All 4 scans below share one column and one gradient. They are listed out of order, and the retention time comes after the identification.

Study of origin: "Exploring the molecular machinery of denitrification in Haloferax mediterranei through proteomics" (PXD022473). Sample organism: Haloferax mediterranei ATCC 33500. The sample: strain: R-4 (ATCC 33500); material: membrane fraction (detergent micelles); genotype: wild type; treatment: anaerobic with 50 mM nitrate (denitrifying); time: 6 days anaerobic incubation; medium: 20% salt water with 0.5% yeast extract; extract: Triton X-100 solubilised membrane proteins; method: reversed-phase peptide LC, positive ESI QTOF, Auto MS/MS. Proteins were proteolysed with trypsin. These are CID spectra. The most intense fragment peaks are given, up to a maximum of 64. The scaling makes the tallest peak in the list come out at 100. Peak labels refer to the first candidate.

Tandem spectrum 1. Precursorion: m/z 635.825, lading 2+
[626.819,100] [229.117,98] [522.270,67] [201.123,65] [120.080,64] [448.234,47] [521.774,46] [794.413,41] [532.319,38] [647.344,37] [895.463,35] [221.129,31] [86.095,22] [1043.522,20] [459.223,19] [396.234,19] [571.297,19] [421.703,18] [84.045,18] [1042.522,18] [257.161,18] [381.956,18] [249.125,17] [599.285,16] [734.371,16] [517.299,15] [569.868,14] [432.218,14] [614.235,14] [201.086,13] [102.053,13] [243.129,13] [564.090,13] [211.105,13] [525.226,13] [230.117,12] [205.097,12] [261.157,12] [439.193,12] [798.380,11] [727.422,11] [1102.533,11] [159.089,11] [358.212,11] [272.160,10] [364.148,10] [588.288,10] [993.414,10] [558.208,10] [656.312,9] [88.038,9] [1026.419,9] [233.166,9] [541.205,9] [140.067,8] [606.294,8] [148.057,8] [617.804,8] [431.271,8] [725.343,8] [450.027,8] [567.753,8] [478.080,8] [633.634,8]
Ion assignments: 431.27 = y3 +QKR; 532.32 = y4 +T; 647.34 = y5 +D; 794.41 = y6 +F; 895.46 = y7 +T; 448.23 = y7^2; 1042.52 = y8 +F; 521.77 = y8^2; 571.30 = y9^2 +V; 229.12 = b2 +EV; 211.11 = b2-18; 459.22 = b4-18; 606.29 = b5-18; 201.12 = a2; 626.82 = parent-18^2; 221.13 = int. FT-28; 249.13 = int. FT; 257.16 = int. QK; 364.15 = int. TFD; 84.05 = imm. E-18; 88.04 = imm. D; 120.08 = imm. F; 1043.52 = y8+i
Best candidate: EVFTFDTQKR [firm]
tR = 47.4 min

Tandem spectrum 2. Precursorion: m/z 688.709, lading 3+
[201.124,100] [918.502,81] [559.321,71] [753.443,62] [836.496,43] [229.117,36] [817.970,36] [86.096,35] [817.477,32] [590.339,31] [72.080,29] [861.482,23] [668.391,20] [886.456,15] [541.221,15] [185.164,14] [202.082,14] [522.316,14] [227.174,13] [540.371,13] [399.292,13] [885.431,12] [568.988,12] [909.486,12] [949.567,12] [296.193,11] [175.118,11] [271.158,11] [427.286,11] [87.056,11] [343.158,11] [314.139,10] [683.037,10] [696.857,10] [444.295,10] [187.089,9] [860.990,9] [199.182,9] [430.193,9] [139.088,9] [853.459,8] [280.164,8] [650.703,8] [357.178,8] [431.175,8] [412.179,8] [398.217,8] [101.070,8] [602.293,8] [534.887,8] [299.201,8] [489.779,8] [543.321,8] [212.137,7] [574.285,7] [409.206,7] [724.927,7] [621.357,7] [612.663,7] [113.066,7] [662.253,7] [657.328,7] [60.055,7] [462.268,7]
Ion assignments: 175.12 = y1 +R; 462.27 = y4 +SLS; 559.32 = y5 +P; 280.16 = y5^2; 590.34 = y11^2; 668.39 = y12^2 +R; 724.93 = y13^2 +L; 753.44 = y14^2 +G; 817.97 = y15^2 +Q[+0.9840]; 861.48 = y16^2 +S; 918.50 = y17^2 +N; 229.12 = b2 +DL; 343.16 = b3 +N; 430.19 = b4 +S; 885.43 = b8; 696.86 = b13^2; 271.16 = y5-18^2; 909.49 = y17-18^2; 412.18 = b4-18; 541.22 = b5-18; 201.12 = a2; 683.04 = parent-17^3; 202.08 = int. NS; 409.21 = int. PPVD; 621.36 = int. PPVDVL; 72.08 = imm. V; 86.10 = imm. L/I; 87.06 = imm. N
Best candidate: DLNSQ[+0.9840]GLRPPVDVLPSLSR [firm]
tR = 85.6 min

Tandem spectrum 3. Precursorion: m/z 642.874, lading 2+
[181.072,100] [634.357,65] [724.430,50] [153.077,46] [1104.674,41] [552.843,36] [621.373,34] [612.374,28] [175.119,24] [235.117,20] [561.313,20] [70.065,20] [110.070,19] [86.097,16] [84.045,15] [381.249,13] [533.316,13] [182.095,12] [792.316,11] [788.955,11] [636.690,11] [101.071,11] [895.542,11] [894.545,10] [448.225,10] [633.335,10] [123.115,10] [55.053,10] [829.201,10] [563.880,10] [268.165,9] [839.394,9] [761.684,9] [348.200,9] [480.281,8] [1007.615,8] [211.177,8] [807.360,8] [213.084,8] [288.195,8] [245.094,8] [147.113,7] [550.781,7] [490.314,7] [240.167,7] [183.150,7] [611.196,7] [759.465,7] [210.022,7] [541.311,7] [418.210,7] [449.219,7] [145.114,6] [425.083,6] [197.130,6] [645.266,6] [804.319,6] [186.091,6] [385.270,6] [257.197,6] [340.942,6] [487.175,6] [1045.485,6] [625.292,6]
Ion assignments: 175.12 = y1 +R; 724.43 = y6; 894.55 = y8 +GI; 1007.62 = y9 +L; 1104.67 = y10 +P; 552.84 = y10^2; 181.07 = b1 +[+43.0058]-H; 448.23 = b4 +PLG; 561.31 = b5 +I; 153.08 = a1; 533.32 = a5; 634.36 = parent-17^2; 268.17 = int. PLG; 381.25 = int. PLGI; 70.07 = imm. P; 84.05 = imm. E-18; 86.10 = imm. L/I; 110.07 = imm. H; 895.54 = y8+i
Best candidate: [+43.0058]-HPLGIPIPELR [good]
tR = 87.3 min

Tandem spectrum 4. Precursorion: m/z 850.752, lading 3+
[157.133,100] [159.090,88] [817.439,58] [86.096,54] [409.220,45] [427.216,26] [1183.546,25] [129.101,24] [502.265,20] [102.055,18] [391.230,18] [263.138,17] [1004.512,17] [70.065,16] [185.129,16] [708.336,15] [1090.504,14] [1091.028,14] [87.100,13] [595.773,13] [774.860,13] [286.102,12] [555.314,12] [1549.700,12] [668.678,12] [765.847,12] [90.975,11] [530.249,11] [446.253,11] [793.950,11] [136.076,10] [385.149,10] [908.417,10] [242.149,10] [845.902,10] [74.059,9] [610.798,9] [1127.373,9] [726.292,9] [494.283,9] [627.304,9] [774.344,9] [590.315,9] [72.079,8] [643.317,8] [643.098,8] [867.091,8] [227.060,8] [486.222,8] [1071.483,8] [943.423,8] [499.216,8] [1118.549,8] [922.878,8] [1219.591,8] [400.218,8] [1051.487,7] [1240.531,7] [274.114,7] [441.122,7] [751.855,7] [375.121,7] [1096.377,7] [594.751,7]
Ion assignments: 263.14 = y2 +PF; 391.23 = y3 +K; 817.44 = y7; 409.22 = y7^2; 502.27 = y8^2 +W; 1118.55 = y9 +D; 1219.59 = y10 +T; 1090.50 = y18^2; 1183.55 = y20^2 +GE; 185.13 = b2 +AL; 242.15 = b3 +G; 486.22 = b5 +ED; 908.42 = b9; 1071.48 = b10 +Y; 774.34 = b14^2; 400.22 = y7-18^2; 157.13 = a2; 427.22 = int. PSEI; 555.31 = int. PSEIK; 70.07 = imm. P; 72.08 = imm. V; 74.06 = imm. T; 86.10 = imm. L/I; 102.06 = imm. E; 136.08 = imm. Y; 159.09 = imm. W; 87.10 = imm. L/I+i
Best candidate: ALGEDVGEHYFITDWPSEIKPF [good]
tR = 104.2 min